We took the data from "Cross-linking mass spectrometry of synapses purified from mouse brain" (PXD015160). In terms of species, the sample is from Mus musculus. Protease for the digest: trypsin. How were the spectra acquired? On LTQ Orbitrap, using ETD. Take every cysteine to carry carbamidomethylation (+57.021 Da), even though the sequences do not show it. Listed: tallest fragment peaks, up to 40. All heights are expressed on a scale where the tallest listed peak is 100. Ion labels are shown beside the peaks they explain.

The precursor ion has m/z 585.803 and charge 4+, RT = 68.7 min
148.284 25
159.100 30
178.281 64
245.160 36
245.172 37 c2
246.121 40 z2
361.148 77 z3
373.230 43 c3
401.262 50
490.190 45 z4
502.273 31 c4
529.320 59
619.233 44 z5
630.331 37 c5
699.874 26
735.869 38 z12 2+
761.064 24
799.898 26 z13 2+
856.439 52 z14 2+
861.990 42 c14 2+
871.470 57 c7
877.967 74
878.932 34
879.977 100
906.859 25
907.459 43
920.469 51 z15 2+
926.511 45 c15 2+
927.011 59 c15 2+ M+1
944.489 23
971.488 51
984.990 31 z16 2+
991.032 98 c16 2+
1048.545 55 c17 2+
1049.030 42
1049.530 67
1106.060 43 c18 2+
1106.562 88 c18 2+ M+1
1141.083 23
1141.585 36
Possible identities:
1. ARQEQLQLINNQLREEDDK: 99%
Modifications: none; Elemental formula: C96H162N32O36; Theoretical neutral mass: 2339.1829 Da; Bond coverage: 11 of 18; From protein: LIM and calponin homology domains-containing protein 1 (Limch1, Q3UH68); Location: 345-363; Precursor neutral mass: 2339.183 Da; Stretches of unproven order: A1-R2, L8-R14